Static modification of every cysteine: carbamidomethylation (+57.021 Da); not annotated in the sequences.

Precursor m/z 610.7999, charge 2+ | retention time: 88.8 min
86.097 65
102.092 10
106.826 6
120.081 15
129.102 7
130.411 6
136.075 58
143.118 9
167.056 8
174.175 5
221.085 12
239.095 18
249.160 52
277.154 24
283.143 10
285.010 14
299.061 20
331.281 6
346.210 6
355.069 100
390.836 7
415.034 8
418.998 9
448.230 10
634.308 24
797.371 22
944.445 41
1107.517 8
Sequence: IYFYWLCR [0.80]; else IYFYWICR [0.15]
These differ only by I and L, which have the same mass.
Observed mass: 1219.585 Da
Explained peaks (top candidate): 86.097 = imm L/I | 120.081 = imm F | 136.075 = imm Y | 249.160 = a2 | 277.154 = b2 | 448.230 = y3 | 634.308 = y4 | 797.371 = y5 | 944.445 = y6 | 1107.517 = y7

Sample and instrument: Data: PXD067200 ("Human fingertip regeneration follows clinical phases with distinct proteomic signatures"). Material from Homo sapiens was analysed. Experimental condition: material: wound fluid; clinical group: fingertip amputation wound; treatment: silicone finger cap. Proteolysis: trypsin. Instrument: Q Exactive HF.